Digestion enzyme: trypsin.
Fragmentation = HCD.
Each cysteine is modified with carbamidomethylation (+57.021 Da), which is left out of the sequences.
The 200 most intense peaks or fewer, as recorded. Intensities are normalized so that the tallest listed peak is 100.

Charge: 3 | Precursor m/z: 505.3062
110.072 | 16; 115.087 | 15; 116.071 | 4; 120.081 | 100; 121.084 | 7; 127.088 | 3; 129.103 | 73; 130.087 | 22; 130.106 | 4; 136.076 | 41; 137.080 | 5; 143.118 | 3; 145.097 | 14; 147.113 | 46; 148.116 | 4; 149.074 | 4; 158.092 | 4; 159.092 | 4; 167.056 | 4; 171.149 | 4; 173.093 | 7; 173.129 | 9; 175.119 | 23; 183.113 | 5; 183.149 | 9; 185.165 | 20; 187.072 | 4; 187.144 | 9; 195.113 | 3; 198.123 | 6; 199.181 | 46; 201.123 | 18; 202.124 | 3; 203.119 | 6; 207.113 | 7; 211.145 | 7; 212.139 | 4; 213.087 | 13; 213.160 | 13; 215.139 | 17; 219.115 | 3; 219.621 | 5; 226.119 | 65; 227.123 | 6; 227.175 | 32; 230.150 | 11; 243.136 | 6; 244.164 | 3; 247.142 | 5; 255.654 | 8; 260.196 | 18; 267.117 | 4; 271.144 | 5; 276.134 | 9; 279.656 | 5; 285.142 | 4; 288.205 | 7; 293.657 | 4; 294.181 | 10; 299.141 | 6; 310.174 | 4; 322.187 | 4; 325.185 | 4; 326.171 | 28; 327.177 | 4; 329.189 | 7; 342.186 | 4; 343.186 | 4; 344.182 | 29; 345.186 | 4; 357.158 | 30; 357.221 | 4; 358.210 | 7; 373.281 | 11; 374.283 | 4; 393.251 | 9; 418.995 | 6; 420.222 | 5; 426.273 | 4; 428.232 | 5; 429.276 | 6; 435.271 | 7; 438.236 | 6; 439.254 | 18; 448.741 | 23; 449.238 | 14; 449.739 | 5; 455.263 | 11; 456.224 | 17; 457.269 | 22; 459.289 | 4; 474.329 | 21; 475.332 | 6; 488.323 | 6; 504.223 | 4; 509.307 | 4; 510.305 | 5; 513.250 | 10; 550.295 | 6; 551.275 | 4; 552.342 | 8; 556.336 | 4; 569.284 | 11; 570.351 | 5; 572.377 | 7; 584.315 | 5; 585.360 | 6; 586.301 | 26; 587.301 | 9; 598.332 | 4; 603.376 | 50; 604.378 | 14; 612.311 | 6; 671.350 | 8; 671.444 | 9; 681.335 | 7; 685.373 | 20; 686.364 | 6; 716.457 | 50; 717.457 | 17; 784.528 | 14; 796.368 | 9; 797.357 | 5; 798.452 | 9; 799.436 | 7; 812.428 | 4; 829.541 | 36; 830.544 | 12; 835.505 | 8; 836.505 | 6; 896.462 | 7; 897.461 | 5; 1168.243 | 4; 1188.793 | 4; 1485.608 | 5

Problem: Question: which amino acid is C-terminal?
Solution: Lysine, i.e. K.

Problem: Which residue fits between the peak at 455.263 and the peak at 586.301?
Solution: The two peaks differ by 131.038; this matches methionine (M), residue mass 131.040.

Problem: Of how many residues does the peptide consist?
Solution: 13 amino acid residues.

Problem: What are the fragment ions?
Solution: 147.113 y1, 260.196 y2, 373.281 y3, 187.144 y3++, 474.329 y4, 603.376 y5, 716.457 y6, 829.541 y7, 230.150 b2, 455.263 b4, 586.301 b5, 293.657 b5++, 685.373 b6, 343.186 b6++, 798.452 b7, 129.103 y1-H2O, 130.087 y1-NH3, 585.360 y5-H2O, 212.139 b2-H2O, 310.174 b3-NH3, 438.236 b4-NH3, 219.621 b4-NH3++, 285.142 b5-NH3++, 326.171 IET-H2O internal, 344.182 IET internal, 357.158 PQM internal, 457.269 LIET internal, 130.106 y1-H2O isotope, 148.116 y1 isotope, 327.177 IET-H2O internal isotope, 345.186 IET internal isotope, 374.283 y3 isotope, 475.332 y4 isotope, 587.301 b5 isotope, 604.378 y5 isotope, 717.457 y6 isotope, 830.544 y7 isotope

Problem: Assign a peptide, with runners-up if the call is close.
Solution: TKPQMVLIETLIK, 0.99